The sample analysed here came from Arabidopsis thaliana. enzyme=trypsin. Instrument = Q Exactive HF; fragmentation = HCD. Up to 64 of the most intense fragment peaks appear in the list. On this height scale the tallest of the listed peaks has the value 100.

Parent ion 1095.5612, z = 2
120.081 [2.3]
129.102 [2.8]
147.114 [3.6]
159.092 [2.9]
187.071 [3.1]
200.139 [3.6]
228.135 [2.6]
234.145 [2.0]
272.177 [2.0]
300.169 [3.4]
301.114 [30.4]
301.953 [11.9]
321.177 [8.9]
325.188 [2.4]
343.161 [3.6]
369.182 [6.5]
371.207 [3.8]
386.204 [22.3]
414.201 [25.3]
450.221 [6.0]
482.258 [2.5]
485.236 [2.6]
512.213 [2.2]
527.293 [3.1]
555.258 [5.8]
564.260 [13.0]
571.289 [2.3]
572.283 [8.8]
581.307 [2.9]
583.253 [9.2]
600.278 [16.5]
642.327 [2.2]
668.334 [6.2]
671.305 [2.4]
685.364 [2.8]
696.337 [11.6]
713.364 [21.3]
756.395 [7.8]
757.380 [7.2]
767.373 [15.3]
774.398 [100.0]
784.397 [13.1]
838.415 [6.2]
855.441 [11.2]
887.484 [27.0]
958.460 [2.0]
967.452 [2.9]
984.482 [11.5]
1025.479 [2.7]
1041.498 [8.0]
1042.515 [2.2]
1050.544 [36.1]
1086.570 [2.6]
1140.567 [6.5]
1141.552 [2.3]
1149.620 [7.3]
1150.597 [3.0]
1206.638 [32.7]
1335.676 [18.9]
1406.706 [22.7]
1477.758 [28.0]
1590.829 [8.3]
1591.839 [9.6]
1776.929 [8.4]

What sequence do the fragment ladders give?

Precursor (2+) at m/z 1095.5612: neutral mass 2189.108 Da.

From the C-terminus, the y series, with water plus one proton (19.018) as its origin:
y1 147.114: +128.096 = K
y2 234.145: +87.031 = S
y3 321.177: +87.032 = S
y4 450.221: +129.044 = E
y5 564.260: +114.039 = N
y7 774.398: +210.138 = a gap consistent with L/I + P
y8 887.484: +113.086 = L/I
y9 1050.544: +163.060 = Y
y10 1149.620: +99.076 = V
y11 1206.638: +57.018 = G
y12 1335.676: +129.038 = E
y13 1406.706: +71.030 = A
y14 1477.758: +71.052 = A
y15 1590.829: +113.071 = L/I
Difference between MH+ and the last y ion: 599.29 = residues left unassigned

b series, read from the N-terminus, beginning at a proton (1.007):
b(n) 187.071: +186.064 = a gap consistent with W, or A + D, or E + G
b(n) 301.114: +114.043 = N
b(n) 414.201: +113.087 = L/I
b(n) 600.278: +186.077 = W
b(n) 713.364: +113.086 = L/I
b(n) 784.397: +71.033 = A
b(n) 855.441: +71.044 = A
b(n) 984.482: +129.041 = E
b(n) 1041.498: +57.016 = G
b(n) 1140.567: +99.069 = V

Together the steps give <186.064>NLWLAAEGVYL<210.138>NESSK, with each open stretch written as its mass. I and L are not distinguished.

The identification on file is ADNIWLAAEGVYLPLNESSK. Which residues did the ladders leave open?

186.064: AD, 186.064 by calculation
210.138: PL, 210.137 by calculation
Its calculated mass is 2189.100 Da, and the precursor gives 2189.108.

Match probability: 99%
Ions assigned: 129.102 is y1-H2O; 147.114 is y1; 159.092 is Imm-W; 187.071 is b2; 200.139 is int NI-CO; 228.135 is int NI; 234.145 is y2; 272.177 is int IW-CO; 300.169 is int IW; 301.114 is b3; 321.177 is y3; 325.188 is int PLN; 343.161 is int DNI; 371.207 is int WLA; 386.204 is a4; 414.201 is b4; 450.221 is y4; 564.260 is y5; 572.283 is a5; 583.253 is b5-NH3; 600.278 is b5; 668.334 is y12++; 685.364 is a6; 696.337 is b6-NH3; 713.364 is b6; 756.395 is y7-H2O; 757.380 is y7-NH3; 767.373 is b7-NH3; 774.398 is y7; 784.397 is b7; 838.415 is b8-NH3; 855.441 is b8; 887.484 is y8; 967.452 is b9-NH3; 984.482 is b9; 1041.498 is b10; 1050.544 is y9; 1086.570 is parent-H2O++; 1140.567 is b11; 1149.620 is y10; 1206.638 is y11; 1335.676 is y12; 1406.706 is y13; 1477.758 is y14; 1590.829 is y15; 1591.839 is y15 isotope; 1776.929 is y16